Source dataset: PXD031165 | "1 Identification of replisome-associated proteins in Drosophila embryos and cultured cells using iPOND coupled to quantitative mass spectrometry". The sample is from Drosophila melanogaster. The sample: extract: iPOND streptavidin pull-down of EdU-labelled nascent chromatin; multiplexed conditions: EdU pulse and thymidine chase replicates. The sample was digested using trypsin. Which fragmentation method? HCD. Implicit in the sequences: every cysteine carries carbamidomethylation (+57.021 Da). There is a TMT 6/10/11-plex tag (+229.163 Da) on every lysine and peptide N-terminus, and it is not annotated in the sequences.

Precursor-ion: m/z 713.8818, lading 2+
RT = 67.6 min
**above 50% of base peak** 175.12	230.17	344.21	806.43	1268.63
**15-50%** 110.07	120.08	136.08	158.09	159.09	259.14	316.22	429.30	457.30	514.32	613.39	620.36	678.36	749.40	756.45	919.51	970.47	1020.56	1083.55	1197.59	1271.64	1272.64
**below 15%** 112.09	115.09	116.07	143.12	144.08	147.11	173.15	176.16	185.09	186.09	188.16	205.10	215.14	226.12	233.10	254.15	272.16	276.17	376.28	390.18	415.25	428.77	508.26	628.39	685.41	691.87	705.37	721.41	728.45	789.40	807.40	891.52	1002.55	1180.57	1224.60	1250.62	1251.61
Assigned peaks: R-NH3 immonium 112.09, Y immonium 136.08, y(1)-NH3+ 158.09, y(1)+ 175.12, int(TM-CO) 205.10, int(LT) 215.14, cleaved tag 230.17, int(TM) 233.10, int(GLT-H2O) 254.15, y(2)-NH3+ 259.14, int(GLT) 272.16, y(2)+ 276.17, a(1)+ 316.22, b(1)+ 344.21, y(3)-NH3+ 390.18, a(2)+ 429.30, b(2)+ 457.30, y(4)+ 508.26, b(3)+ 620.36, y(6)+ 678.36, precursor-NH3++ 705.37, a(4)+ 721.41, b(4)+ 749.40, b(5)-NH3+ 789.40, b(5)+ 806.43, y(7)+ 807.40, a(6)+ 891.52, b(6)+ 919.51, y(8)+ 970.47, b(7)-H2O+ 1002.55, b(7)+ 1020.56, y(9)+ 1083.55
Peptide call: NLYEGLTMTR 0.99
PTMs: only the fixed ones
Molecular formula: C59[13C]4H104N15[15N]O19S
Theoretical neutral mass: 1425.7489 Da
Cleavages seen: 9 of 9
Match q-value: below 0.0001
Protein: GrpE protein homolog, mitochondrial (Roe1, P48604)
Position in protein: 136-145
Protein's organism: Drosophila melanogaster
Precursor neutral mass: 1425.749 Da